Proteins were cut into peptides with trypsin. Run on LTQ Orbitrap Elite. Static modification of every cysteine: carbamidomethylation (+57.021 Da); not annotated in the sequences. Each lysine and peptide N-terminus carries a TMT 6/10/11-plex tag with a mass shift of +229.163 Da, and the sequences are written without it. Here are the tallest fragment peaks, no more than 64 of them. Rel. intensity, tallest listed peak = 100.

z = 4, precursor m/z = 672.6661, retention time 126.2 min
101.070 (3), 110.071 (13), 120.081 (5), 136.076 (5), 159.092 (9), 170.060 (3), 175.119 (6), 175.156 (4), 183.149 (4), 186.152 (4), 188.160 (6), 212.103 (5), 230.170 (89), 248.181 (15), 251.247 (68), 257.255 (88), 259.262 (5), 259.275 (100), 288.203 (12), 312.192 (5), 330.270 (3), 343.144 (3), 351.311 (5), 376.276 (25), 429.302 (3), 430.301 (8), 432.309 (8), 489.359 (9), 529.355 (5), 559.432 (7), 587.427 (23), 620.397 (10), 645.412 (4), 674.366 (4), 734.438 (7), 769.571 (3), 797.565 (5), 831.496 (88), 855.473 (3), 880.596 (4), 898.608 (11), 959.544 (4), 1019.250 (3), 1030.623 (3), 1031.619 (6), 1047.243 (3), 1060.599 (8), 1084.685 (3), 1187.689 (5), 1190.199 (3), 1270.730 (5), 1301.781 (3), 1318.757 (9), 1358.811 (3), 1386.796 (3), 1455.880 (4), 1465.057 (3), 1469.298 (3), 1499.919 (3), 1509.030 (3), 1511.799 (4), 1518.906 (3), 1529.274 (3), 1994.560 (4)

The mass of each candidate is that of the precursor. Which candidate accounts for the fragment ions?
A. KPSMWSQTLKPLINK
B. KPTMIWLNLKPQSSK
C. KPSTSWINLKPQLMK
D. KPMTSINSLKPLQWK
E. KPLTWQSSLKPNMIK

Answer E: KPLTWQSSLKPNMIK.

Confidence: 99%
Fragment annotation: 230.170 = intact tag, 831.496 = y5, 376.276 = y1, 587.427 = b1, 898.608 = b4, 620.397 = y3, 489.359 = y2, 159.092 = W immonium, 734.438 = y4, 559.432 = a1, 312.192 = int(PLT), 797.565 = b3, 645.412 = int(SSLK), 880.596 = b4-H2O, 1084.685 = b5, 1499.919 = b9, 769.571 = a3, 101.070 = Q immonium, 343.144 = int(PNM), 1358.811 = a8, 1386.796 = b8